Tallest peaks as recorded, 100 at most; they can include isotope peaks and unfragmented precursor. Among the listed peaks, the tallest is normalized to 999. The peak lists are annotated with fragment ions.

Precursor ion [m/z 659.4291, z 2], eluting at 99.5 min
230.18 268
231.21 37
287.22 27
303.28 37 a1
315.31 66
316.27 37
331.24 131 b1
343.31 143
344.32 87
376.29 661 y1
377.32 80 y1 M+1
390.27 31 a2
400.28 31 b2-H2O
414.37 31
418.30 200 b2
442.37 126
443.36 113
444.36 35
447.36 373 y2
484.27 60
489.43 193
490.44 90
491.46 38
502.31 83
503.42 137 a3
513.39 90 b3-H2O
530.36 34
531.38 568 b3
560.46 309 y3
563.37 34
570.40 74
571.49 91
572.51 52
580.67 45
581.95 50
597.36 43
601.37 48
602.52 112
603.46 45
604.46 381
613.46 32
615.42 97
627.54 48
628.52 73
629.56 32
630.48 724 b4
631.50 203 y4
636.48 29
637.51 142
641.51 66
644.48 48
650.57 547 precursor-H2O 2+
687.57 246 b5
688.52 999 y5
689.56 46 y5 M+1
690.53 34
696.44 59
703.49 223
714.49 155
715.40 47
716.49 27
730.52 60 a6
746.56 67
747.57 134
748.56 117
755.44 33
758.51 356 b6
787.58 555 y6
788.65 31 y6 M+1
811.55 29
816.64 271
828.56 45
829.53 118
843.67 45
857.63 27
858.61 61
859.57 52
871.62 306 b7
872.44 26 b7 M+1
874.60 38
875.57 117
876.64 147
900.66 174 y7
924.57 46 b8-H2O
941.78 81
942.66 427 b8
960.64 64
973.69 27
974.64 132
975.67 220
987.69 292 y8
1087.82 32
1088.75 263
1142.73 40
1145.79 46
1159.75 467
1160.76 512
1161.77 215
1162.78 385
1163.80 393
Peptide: (tmt)-TSLVGALAK(tmt) (almost certain)
Molecular formula: C54[13C]8H110N12[15N]2O16
Precursor mass error: +0.2 ppm
Source protein: Midasin (MDN1, Q9NU22)
Protein's organism: Homo sapiens
Neutral mass: 1316.844 Da
Order not shown by the fragments: none

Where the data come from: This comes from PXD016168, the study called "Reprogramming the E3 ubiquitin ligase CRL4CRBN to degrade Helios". The sample material stems from Homo sapiens. Protein cleavage by trypsin. Recorded with CID fragmentation (instrument: Orbitrap Fusion Lumos). Expect fragment mass errors of up to 0.5 m/z.